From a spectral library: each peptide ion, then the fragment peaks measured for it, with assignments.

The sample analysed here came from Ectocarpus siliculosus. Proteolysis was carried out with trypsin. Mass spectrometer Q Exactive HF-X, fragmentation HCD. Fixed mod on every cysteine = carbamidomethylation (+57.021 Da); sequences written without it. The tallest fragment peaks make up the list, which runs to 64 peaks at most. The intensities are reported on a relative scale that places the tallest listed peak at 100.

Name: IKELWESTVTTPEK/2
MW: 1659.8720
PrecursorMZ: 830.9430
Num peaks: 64
129.102 100 y1-H2O
130.087 4 y1-NH3
136.076 4
147.113 10 y1
159.092 6 Imm-W
175.122 2
195.113 2
197.165 4
199.107 3 internal-TP
215.138 2 internal-EL-CO
225.160 3 b2-NH3
227.103 8 internal-PE
240.134 8
242.186 30 b2
243.134 2 internal-EL
244.166 2
258.145 4 y2-H2O
268.129 3
276.156 3 y2
286.139 15
316.130 2 internal-WE
353.219 8 b3-H2O
355.198 5 y3-H2O
371.229 35 b3
373.208 55 y3
381.217 2
399.224 24 internal-VTTP
429.213 5 internal-ELW
456.248 2 y4-H2O
456.319 3 a4
474.256 14 y4
484.314 9 b4
557.306 6 internal-KELW
558.247 3
575.303 14 y5
585.303 5
586.295 3
642.398 4 a5
670.394 6 b5
674.370 5 y6
686.343 2
708.381 3
774.401 21 y13 2+
787.360 2
799.443 6
800.436 2
813.432 2
821.937 3 precursor-H2O 2+
827.394 2
862.451 19 y8
973.486 3 y9-H2O
987.524 2
991.493 26 y9
1023.540 3
1024.535 4
1086.577 3 b9
1124.583 3
1125.579 5
1177.573 32 y10
1270.670 2 b11-H2O
1288.673 3 b11
1290.659 18 y11
1401.687 3 y12-H2O
1419.700 26 y12
Est. probability: 0.99

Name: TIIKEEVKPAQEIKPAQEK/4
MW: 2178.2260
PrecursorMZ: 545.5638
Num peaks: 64
157.133 16
175.119 12
185.129 11
187.144 100 a2
193.097 19
215.139 26 b2
225.098 7
230.114 10
242.186 10 internal-IK
251.103 8
258.145 8 y2-H2O
286.656 10 y5 2+
287.132 6
297.155 11 internal-PAQ
335.188 6
413.562 6 y11 3+
426.197 13 internal-PAQE
460.222 7
475.257 6 y4
486.254 7 internal-KEEV
517.740 6
536.282 21
537.295 5
539.277 6
554.298 7 y5-H2O
572.305 56 y5
572.764 15
573.298 12
581.772 6
599.341 7
612.334 6
618.010 23 y16 3+
619.840 43 y11 2+
638.315 7
655.705 40 y17 3+
669.369 11
683.887 13 b12 2+
686.384 19
690.340 14
695.345 8
700.399 12 y6
707.339 14
714.405 8 b6
724.843 6
725.348 21
727.441 6
760.868 9
797.944 6 y14 2+
806.408 6
813.334 6
813.484 10
860.446 21
862.463 26 y15 2+
865.473 8
870.401 15
889.429 6
942.532 6 y8
952.510 10
962.525 6
1033.480 8
1034.484 11
1152.628 5
1162.547 6
1238.672 8 y11
Est. probability: 0.99

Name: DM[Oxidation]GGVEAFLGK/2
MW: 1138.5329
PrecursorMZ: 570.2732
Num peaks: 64
81.071 17
84.045 9 Imm-E-H2O
84.082 31 Imm-K-NH3
86.097 48 Imm-L/I
101.072 5
102.056 8 Imm-E
102.092 8
104.053 6 Imm-M
110.072 6
120.081 21 Imm-F
123.117 70
129.103 25 y1-H2O
130.087 9 y1-NH3
136.076 24
143.094 24
143.118 5
145.050 12
147.113 17 y1
157.097 11
162.076 5
166.159 11
171.077 15
175.119 12
181.061 5
182.045 52
183.150 8
184.134 16
185.092 7
186.124 6 y2-H2O
199.072 17 b2-CH4SO
199.107 5
201.124 6
202.108 100
204.135 25 y2
211.144 5
215.139 7
216.122 11
227.139 6
228.125 5
234.146 5
245.151 13
246.043 11
263.070 16 b2
284.186 25
284.684 37
294.182 5
317.219 13 y3
324.218 7
325.723 12
346.149 6
367.260 9
384.736 10
425.774 5
426.275 10
464.289 6 y4
485.287 25
526.328 6
535.327 6 y5
538.274 8 precursor-CH4SO 2+
561.270 5 precursor-H2O 2+
567.372 8
664.365 9 y6
768.473 5
877.478 22 y9
Est. probability: 0.99

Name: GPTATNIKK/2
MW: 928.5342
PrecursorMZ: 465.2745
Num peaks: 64
70.066 52 Imm-P
72.082 14
74.061 10 Imm-T
84.045 14
84.082 49 Imm-K-NH3
86.097 32 Imm-L/I
101.072 8
102.056 15
110.072 22
112.088 8
115.087 8
119.082 6
120.081 20
127.087 95 a2
129.103 100 y1-H2O
130.087 37 y1-NH3
131.082 29
136.076 35
138.055 97
141.066 8
145.097 7
147.113 75 y1
155.082 80 b2
158.093 6
159.077 23
173.092 17
175.120 33
187.072 14
200.140 8
202.053 31
210.125 6
211.108 6
215.770 9
216.098 6
218.151 12
219.080 37
228.135 8 a3
232.141 15
238.119 11 b3-H2O
244.166 6
256.129 17 b3
262.086 13
275.208 18 y2
283.110 7
283.143 8
289.188 14
294.182 20
309.156 6 b4-H2O
357.713 6
362.026 9
379.233 28 y7-H2O 2+
397.688 13
404.187 10
433.229 16
433.704 8
436.763 20 y8 2+
456.275 20
456.708 21
461.235 8
548.269 20
603.385 20 y5
674.422 25 y6
711.331 37
775.467 24 y7
Est. probability: 0.99